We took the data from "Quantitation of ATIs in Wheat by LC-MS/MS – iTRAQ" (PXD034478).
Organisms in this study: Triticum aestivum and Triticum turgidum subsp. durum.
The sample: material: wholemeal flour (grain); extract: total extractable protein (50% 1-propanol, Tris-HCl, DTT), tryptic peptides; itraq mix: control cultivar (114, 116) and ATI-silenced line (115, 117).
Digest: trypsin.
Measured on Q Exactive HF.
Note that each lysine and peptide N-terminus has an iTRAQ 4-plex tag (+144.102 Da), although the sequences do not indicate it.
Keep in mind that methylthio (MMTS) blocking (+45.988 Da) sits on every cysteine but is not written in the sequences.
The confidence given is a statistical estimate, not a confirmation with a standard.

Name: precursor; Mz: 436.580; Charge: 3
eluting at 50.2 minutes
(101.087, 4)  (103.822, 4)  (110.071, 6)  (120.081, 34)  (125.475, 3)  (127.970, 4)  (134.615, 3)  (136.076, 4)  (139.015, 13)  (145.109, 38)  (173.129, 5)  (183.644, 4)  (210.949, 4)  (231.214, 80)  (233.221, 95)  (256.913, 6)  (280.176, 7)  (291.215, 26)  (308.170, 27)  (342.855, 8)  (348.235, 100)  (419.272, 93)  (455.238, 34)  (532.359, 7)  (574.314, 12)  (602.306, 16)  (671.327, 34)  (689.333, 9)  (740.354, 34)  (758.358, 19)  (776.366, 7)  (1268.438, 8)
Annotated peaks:
120.081  F immonium
136.076  Y immonium
145.109  whole tag
280.176  a1
291.215  y1
308.170  b1
348.235  y2
419.272  y3
455.238  b2
532.359  y4
574.314  a3
602.306  b3
671.327  b4-H2O
689.333  b4
758.358  b5-H2O
776.366  b5
Peptide: YFFSSLAGK, 99%
Molecular formula: C58[13C]6H94N12[15N]2O15; Calculated mass: 1306.7165 Da; Intensity explained: 62%; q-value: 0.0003; Order taken from the database: none